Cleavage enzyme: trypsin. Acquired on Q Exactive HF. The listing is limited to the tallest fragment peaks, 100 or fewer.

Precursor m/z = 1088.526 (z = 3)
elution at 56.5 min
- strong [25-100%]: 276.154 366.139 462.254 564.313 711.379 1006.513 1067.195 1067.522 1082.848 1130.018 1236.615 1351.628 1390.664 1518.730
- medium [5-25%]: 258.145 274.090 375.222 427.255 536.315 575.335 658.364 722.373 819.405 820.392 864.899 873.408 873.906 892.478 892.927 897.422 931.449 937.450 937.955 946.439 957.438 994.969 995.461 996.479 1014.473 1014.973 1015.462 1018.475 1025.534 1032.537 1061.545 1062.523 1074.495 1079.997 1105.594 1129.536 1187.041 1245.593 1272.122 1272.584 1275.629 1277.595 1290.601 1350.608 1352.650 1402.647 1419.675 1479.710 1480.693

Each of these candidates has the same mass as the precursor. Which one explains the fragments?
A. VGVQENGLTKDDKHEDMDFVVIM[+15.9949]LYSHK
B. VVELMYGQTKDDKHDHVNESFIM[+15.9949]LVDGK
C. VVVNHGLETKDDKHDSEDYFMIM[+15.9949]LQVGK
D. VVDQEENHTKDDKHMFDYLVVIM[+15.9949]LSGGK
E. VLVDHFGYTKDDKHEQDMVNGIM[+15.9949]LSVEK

E. Matched b and y ions by option: 3 for A, 2 for B, 0 for C, 1 for D and 24 for E.

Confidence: 99%
Fragment annotation:
y2-H2O	258.15
y2	276.15
y3	375.22
b4	427.26
y4	462.25
a5	536.32
b5	564.31
y5	575.34
b6	711.38
y6	722.37
b14-H2O 2+	819.41
y15-NH3 2+	864.90
y15 2+	873.41
y15 2+ isotope	873.91
y8	892.48
b15 2+	892.93
b8	931.45
y16 2+	937.45
y16 2+ isotope	937.96
y17 2+	994.97
y9	1006.51
b17 2+	1014.47
b17 2+ isotope	1014.97
p-CH4SO 3+	1067.20
p-CH4SO 3+ isotope	1067.52
b18 2+	1080.00
p-NH3 3+	1082.85
y10	1105.59
b19 2+	1129.54
y11	1236.62
b11	1275.63
y23 2+	1350.61
b12	1390.66
y13	1479.71
b13	1518.73